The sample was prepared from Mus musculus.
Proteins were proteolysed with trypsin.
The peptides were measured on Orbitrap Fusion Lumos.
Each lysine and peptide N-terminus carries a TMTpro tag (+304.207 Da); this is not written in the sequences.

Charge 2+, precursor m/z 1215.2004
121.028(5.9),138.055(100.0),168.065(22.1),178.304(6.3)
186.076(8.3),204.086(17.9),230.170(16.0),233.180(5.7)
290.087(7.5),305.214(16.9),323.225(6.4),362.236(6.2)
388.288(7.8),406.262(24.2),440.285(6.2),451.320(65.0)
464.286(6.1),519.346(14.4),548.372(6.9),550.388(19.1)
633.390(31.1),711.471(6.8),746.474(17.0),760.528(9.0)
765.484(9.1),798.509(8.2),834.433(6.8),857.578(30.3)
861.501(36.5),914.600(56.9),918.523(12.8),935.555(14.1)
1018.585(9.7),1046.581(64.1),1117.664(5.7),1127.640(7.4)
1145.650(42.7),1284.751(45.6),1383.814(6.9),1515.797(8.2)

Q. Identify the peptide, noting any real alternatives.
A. TLNIN(+0.98)GQVPTGDGPPLVK
Match confidence: 99%

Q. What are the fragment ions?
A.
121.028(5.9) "?",138.055(100.0) "?",168.065(22.1) "?",178.304(6.3) "?"
186.076(8.3) "?",204.086(17.9) "?",230.170(16.0) "?",233.180(5.7) "?"
290.087(7.5) "?",305.214(16.9) "intact tag",323.225(6.4) "?",362.236(6.2) "?"
388.288(7.8) "?",406.262(24.2) "b(1)",440.285(6.2) "?",451.320(65.0) "y(1)"
464.286(6.1) "?",519.346(14.4) "b(2)",548.372(6.9) "?",550.388(19.1) "y(2)"
633.390(31.1) "b(3)",711.471(6.8) "?",746.474(17.0) "b(4)",760.528(9.0) "y(4)"
765.484(9.1) "?",798.509(8.2) "?",834.433(6.8) "?",857.578(30.3) "y(5)"
861.501(36.5) "b(5)",914.600(56.9) "y(6)",918.523(12.8) "b(6)",935.555(14.1) "?"
1018.585(9.7) "a(7)",1046.581(64.1) "b(7)",1117.664(5.7) "?",1127.640(7.4) "b(8)-H2O"
1145.650(42.7) "b(8)",1284.751(45.6) "y(10)",1383.814(6.9) "y(11)",1515.797(8.2) "b(12)"

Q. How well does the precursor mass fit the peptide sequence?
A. We calculate m/z 1215.1984, so the error is +1.6 ppm.

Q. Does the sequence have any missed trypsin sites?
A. The peptide contains none.